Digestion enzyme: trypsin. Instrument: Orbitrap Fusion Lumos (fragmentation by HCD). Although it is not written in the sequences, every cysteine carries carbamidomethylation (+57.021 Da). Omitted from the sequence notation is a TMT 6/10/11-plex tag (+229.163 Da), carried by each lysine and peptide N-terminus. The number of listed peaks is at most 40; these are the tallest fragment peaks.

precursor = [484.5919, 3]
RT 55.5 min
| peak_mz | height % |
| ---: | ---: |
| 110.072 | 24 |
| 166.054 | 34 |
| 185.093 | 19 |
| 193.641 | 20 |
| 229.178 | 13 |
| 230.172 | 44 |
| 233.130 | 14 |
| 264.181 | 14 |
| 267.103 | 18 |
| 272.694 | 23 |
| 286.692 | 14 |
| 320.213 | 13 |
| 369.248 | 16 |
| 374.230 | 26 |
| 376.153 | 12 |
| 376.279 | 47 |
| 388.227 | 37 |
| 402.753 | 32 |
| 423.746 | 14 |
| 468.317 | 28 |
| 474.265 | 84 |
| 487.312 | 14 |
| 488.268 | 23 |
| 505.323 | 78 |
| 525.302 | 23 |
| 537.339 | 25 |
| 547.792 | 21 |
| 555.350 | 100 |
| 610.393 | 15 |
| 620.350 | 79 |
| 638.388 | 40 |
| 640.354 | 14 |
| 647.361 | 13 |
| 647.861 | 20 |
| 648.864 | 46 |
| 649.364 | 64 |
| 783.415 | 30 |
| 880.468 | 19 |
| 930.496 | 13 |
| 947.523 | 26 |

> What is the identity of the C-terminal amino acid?
Methionine, symbol M.

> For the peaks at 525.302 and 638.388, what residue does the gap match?
The gap equals 113.086 and corresponds to leucine or isoleucine (L/I), which has a residue mass of 113.084.

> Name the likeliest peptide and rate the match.
  THGIHAEPITM[Oxidation], secure, 99%

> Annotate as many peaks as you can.
H immonium = 110.072, y1 = 166.054, tag ion = 230.172, y2 = 267.103, b5++ = 388.227, b6++ = 423.746, b7++ = 488.268, b3 = 525.302, a4 = 610.393, b4 = 638.388

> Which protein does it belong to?
Adenylosuccinate lyase (Dhaf_1473, B8FP00), residues 140 to 150.

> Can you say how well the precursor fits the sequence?
The computed m/z is 484.5887; the error is therefore +6.7 ppm.